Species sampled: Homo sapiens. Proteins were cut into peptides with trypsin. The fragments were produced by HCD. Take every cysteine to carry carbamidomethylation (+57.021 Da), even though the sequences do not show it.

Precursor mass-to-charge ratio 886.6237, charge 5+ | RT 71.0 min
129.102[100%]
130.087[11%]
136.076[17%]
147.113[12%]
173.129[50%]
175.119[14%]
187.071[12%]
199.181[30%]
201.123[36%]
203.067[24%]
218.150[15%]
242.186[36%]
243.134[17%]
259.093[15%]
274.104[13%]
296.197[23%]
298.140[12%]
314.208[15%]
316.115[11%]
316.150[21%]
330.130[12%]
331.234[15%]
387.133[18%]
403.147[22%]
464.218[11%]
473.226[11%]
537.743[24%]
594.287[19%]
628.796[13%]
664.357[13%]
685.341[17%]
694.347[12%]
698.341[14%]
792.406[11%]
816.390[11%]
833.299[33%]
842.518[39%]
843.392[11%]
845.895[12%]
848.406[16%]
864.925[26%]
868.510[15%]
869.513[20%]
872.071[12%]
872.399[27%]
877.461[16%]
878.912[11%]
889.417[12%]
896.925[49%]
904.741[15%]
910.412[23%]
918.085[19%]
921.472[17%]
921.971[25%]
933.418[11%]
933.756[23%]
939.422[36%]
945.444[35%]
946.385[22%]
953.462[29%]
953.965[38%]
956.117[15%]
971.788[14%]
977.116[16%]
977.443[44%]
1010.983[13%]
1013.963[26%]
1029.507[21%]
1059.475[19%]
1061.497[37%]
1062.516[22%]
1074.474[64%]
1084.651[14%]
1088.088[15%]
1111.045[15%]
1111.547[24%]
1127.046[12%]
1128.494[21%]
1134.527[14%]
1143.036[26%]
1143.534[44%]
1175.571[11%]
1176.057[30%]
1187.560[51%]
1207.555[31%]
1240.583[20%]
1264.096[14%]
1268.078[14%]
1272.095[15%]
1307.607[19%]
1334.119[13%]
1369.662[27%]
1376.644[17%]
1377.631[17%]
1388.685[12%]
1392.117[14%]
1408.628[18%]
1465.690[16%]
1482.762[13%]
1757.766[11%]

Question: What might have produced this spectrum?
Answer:
1. LKPECSTEELLSILSDAEEYTDLPVRHNEDHM[Oxidation]NSELAK (almost certain, 99%)

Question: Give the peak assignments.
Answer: y1-H2O+ = 129.102, y1-NH3+ = 130.087, immonium Y = 136.076, y1+ = 147.113, y2-NH3+ = 201.123, y2+ = 218.150, b2+ = 242.186, internal SDA = 274.104, internal LSD-H2O = 298.140, y3-NH3+ = 314.208, internal DAE = 316.115, internal LSD = 316.150, internal AEE = 330.130, y3+ = 331.234, internal PEC = 387.133, internal SDAE = 403.147, b8-H2O++ = 464.218, b8++ = 473.226, b9++ = 537.743, b10++ = 594.287, b12-H2O++ = 685.341, b12++ = 694.347, b7+ = 816.390, y14++ = 848.406, y15-CH4SO++ = 864.925, y22+++ = 872.071, y22+++ iso1 = 872.399, y15++ = 896.925, y23+++ = 910.412, y16-CH4SO++ = 921.472, y16-CH4SO++ iso1 = 921.971, y24+++ = 939.422, b8+ = 945.444, y16++ = 953.462, y16++ iso1 = 953.965, y25+++ = 977.116, y25+++ iso1 = 977.443, y17++ = 1010.983, y18-CH4SO++ = 1029.507, y18++ = 1061.497, b9+ = 1074.474, y19-CH4SO++ = 1111.045, y19-CH4SO++ iso1 = 1111.547, y19-NH3++ = 1134.527, y19++ = 1143.036, y19++ iso1 = 1143.534, b10+ = 1187.560, y20++ = 1207.555, y21++ = 1272.095, y22++ = 1307.607, b12-H2O+ = 1369.662, y24++ = 1408.628, b13-H2O+ = 1482.762

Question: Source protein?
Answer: Activating signal cointegrator 1 complex subunit 3 (ASCC3, Q8N3C0), residues 1836 to 1873.

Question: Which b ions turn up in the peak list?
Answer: b2, b7, b8, b9, b10 and b12.